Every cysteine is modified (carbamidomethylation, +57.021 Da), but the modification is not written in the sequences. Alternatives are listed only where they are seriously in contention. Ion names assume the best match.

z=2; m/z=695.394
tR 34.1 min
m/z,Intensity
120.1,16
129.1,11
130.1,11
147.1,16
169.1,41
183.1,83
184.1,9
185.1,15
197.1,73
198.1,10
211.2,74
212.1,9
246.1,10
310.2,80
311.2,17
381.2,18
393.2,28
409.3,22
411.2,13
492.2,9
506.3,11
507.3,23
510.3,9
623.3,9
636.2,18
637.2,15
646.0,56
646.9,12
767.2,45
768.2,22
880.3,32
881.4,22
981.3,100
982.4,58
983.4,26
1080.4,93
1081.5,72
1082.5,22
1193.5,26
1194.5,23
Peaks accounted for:
* 147.1 = y1
* 246.1 = y2
* 393.2 = y3
* 507.3 = y4
* 636.2 = y5
* 767.2 = y6
* 880.3 = y7
* 981.3 = y8
* 1080.4 = y9
* 1193.5 = y10
* 646.0 = y11++
* 197.1 = b2
* 310.2 = b3
* 409.3 = b4
* 510.3 = b5
* 623.3 = b6
* 129.1 = y1-H2O
* 492.2 = b5-H2O
* 169.1 = a2
* 381.2 = a4
* 120.1 = imm(F)
* 768.2 = y6 isotope
* 881.4 = y7 isotope
* 982.4 = y8 isotope
* 1081.5 = y9 isotope
* 1194.5 = y10 isotope
Likeliest peptide: VPIVTIMENFVK (prob. 0.99)
PTMs: none | Chemical formula: C65H108N14O17S | Calculated monoisotopic mass: 1388.7738 Da | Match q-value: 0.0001 | Protein: Protein male-specific lethal-3 (msl-3, P50536) | Protein positions: 232-243 | Precursor neutral mass: 1388.773 Da | Order not fixed by the main ion series: none

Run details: Organisms in this study: Drosophila melanogaster and Homo sapiens. Conditions of this sample: strain: S2. The protease used was trypsin. Instrument = Orbitrap Fusion. Fragment m/z values are accurate only to about 0.5.